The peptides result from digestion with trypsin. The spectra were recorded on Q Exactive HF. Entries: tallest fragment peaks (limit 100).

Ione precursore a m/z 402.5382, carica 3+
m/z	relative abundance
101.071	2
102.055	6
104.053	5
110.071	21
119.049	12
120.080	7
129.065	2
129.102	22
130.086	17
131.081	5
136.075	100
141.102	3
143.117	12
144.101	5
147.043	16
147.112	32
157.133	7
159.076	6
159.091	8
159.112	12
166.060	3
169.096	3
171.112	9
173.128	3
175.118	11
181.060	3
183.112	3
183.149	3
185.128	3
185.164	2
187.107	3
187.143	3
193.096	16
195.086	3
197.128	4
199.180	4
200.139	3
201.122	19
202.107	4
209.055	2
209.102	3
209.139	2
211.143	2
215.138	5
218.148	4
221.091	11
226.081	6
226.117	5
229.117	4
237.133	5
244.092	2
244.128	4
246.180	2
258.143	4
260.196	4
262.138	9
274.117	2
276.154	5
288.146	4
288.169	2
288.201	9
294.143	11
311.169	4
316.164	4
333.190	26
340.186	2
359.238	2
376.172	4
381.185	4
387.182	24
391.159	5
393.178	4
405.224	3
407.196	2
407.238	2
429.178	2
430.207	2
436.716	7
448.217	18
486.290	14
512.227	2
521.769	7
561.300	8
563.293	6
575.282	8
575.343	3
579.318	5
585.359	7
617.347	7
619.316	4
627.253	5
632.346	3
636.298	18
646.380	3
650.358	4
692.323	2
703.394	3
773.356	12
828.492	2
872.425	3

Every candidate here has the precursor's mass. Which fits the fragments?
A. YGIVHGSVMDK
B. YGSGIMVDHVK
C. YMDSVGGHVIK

The answer is A, YGIVHGSVMDK. How many b and y ions does each candidate match? 10 for A, 4 for B and 3 for C.

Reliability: 0.99
Annotation:
* 147.112 = y1 +K
* 262.138 = y2 +D
* 393.178 = y3 +M
* 636.298 = y6 +GSV
* 773.356 = y7 +H
* 387.182 = y7^2+
* 872.425 = y8 +V
* 436.716 = y8^2+
* 521.769 = y10^2+ +GI
* 221.091 = b2 +YG
* 129.102 = y1-H2O
* 130.086 = y1-NH3
* 244.128 = y2-H2O
* 316.164 = b3-H2O
* 193.096 = a2
* 381.185 = internal-VHGS
* 407.238 = internal-GIVH
* 104.053 = imm(M)
* 110.071 = imm(H)
* 136.075 = imm(Y)